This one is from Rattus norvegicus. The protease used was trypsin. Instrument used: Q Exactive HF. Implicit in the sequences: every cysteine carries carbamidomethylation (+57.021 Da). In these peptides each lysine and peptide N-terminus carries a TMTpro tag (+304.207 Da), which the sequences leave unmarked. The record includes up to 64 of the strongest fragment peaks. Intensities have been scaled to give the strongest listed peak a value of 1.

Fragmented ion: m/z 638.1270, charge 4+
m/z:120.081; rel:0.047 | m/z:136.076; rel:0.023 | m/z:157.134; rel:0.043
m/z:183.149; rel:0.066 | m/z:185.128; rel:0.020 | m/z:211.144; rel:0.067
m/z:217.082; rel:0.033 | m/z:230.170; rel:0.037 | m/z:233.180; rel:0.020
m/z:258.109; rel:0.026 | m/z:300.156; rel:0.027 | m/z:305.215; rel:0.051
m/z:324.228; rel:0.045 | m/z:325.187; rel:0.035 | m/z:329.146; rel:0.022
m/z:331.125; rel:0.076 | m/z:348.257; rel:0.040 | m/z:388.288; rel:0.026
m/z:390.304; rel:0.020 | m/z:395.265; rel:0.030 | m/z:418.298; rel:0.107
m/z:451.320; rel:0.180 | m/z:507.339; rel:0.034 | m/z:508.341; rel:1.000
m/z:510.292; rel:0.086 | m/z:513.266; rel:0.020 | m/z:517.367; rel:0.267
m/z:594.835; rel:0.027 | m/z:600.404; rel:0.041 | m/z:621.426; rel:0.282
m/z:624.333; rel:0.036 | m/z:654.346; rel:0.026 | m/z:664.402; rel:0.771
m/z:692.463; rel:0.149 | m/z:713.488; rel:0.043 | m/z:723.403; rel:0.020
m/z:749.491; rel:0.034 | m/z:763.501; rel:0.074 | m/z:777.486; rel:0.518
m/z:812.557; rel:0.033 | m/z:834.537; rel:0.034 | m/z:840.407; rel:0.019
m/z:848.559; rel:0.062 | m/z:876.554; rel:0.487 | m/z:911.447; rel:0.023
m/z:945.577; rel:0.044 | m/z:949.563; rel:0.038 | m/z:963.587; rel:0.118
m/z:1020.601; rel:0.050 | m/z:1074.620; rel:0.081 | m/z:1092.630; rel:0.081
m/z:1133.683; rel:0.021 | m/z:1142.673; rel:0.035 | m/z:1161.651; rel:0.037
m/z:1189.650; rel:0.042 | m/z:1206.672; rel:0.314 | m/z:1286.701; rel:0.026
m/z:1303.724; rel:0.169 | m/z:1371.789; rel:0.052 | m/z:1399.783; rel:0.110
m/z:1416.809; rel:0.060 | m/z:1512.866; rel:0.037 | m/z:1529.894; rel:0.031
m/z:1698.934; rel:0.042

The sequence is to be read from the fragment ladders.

Precursor m/z 638.1270, charge 4+, neutral mass 2548.479 Da.

y series, read from the C-terminus, starting from water plus a proton (19.018):
y1 451.320: +432.302 = K(+304.21)
y2 508.341: +57.021 = G
y3 621.426: +113.085 = L/I
y4 692.463: +71.037 = A
y5 763.501: +71.038 = A
y6 834.537: +71.036 = A
y7 949.563: +115.026 = D
y8 1020.601: +71.038 = A
y9 1133.683: +113.082 = L/I
Between the last y ion and the whole peptide (MH+): 1415.80 = residues not identified by this step

b series, read from the N-terminus, beginning at a proton (1.007):
b1 418.298: +417.291 = L/I with the terminal +304.21
b2 517.367: +99.069 = V
b3 664.402: +147.035 = M(+15.99)
b4 777.486: +113.084 = L/I
b5 876.554: +99.068 = V
b6 963.587: +87.033 = S
b7 1092.630: +129.043 = E
b8 1206.672: +114.042 = N
b9 1303.724: +97.052 = P
b10 1416.809: +113.085 = L/I
b11 1529.894: +113.085 = L/I

Match = IVM(ox)LVSENPLLADAAALGK, mass (calc.) = 2548.480 Da. The mass differences alone cannot distinguish L from I.

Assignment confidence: near certain
Identified fragments: 451.320 y1 | 508.341 y2 | 621.426 y3 | 692.463 y4 | 763.501 y5 | 834.537 y6 | 949.563 y7 | 1020.601 y8 | 1133.683 y9 | 418.298 b1 | 517.367 b2 | 664.402 b3 | 777.486 b4 | 876.554 b5 | 963.587 b6 | 1092.630 b7 | 1206.672 b8 | 1303.724 b9 | 1416.809 b10 | 1529.894 b11 | 600.404 b3-64 | 713.488 b4-64 | 812.557 b5-64 | 945.577 b6-18 | 1074.620 b7-18 | 1142.673 b8-64 | 1189.650 b8-17 | 1286.701 b9-17 | 1399.783 b10-17 | 1512.866 b11-17 | 1698.934 b13-17 | 390.304 a1 | 749.491 a4 | 848.559 a5 | 157.134 LA-28 internal | 183.149 PL-28 internal | 185.128 LA internal | 211.144 PL internal | 217.082 SE internal | 258.109 ADA internal | 300.156 LAD internal | 324.228 PLL internal | 325.187 NPL internal | 329.146 ADAA internal | 331.125 SEN internal | 395.265 PLLA internal | 510.292 PLLAD internal | 305.215 tag ion